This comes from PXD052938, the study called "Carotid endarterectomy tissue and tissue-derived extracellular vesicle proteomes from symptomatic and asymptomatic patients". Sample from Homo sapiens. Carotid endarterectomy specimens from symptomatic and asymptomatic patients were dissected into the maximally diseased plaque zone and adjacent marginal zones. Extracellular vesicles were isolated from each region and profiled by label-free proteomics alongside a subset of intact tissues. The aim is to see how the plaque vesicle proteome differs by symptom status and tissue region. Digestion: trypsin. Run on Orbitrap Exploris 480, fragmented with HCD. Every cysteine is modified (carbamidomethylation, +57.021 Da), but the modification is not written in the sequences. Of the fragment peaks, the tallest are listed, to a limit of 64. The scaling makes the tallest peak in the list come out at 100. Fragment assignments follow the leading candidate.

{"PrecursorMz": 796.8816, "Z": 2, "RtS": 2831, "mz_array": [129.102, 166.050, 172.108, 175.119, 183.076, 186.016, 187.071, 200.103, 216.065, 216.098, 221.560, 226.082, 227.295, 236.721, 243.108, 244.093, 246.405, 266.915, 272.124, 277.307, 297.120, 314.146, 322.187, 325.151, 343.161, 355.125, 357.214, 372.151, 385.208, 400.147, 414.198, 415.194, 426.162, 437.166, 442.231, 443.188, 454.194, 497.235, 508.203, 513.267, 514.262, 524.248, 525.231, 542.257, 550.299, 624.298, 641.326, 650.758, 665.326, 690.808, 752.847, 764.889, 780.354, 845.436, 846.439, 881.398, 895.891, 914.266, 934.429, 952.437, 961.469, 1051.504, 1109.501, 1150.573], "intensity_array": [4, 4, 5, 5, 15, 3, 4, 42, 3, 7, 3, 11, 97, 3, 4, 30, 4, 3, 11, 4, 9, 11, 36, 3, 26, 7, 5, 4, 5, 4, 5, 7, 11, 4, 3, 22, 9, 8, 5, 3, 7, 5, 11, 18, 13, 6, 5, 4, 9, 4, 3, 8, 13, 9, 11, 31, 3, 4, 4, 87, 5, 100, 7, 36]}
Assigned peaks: 1051.504 [y9], 952.437 [y8], 200.103 [b2], 1150.573 [y10], 322.187 [y2], 881.398 [y7], 244.093 [int(NE)], 343.161 [int(NEV)], 443.188 [b4], 542.257 [b5], 183.076 [b2-NH3], 550.299 [y4], 780.354 [y6], 426.162 [b4-NH3], 525.231 [b5-NH3], 226.082 [int(NE-H2O)], 314.146 [b3], 665.326 [y5], 297.120 [b3-NH3], 415.194 [a4], 514.262 [a5], 216.098 [int(NE-CO)], 624.298 [b6-NH3], 641.326 [b6], 175.119 [y1], 172.108 [a2], 524.248 [b5-H2O], 934.429 [y8-H2O], 372.151 [int(QNE)], 243.108 [int(QN)], 442.231 [int(NEVV)], 752.847 [y13-NH3++], 325.151 [int(NEV-H2O)]
Peptide candidates: {"AQNEVVATDDLDFR": "firm, 99%"}
Mods: none
Molecular formula: C67H105N19O26
Share of listed intensity explained: 70%
Bond coverage: 11 of 13
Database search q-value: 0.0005
Species: Homo sapiens
Neutral mass: 1591.749 Da
Specificity: one end was not made by the enzyme
Stretches of unproven order: A1-Q2, L11-D12